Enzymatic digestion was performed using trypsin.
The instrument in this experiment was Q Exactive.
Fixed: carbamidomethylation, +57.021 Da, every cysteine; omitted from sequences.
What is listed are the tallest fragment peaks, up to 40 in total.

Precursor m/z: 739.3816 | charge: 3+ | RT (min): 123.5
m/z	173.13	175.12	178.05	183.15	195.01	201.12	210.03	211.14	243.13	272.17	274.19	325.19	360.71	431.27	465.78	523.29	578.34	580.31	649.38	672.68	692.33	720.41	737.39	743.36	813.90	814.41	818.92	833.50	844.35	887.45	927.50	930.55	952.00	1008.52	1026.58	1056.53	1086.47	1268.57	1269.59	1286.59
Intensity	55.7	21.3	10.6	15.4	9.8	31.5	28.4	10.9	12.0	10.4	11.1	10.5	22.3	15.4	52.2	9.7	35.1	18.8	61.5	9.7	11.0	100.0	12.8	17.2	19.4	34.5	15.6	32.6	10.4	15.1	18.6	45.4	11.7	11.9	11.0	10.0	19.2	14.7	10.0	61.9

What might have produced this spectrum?
TVLEHYALEDDPLAAFKQR (prob. 99%)

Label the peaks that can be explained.
m/z 175.12: y1
m/z 431.27: y3
m/z 578.34: y4
m/z 649.38: y5
m/z 325.19: y5++
m/z 720.41: y6
m/z 360.71: y6++
m/z 833.50: y7
m/z 930.55: y8
m/z 465.78: y8++
m/z 523.29: y9++
m/z 737.39: y13++
m/z 818.92: y14++
m/z 887.45: y15++
m/z 1008.52: y17++
m/z 672.68: y17+++
m/z 201.12: b2
m/z 580.31: b5
m/z 743.36: b6
m/z 814.41: b7
m/z 927.50: b8
m/z 1056.53: b9
m/z 1286.59: b11
m/z 692.33: b12++
m/z 1268.57: b11-H2O
m/z 173.13: a2
m/z 183.15: int. PL-CO
m/z 211.14: int. PL
m/z 243.13: int. LE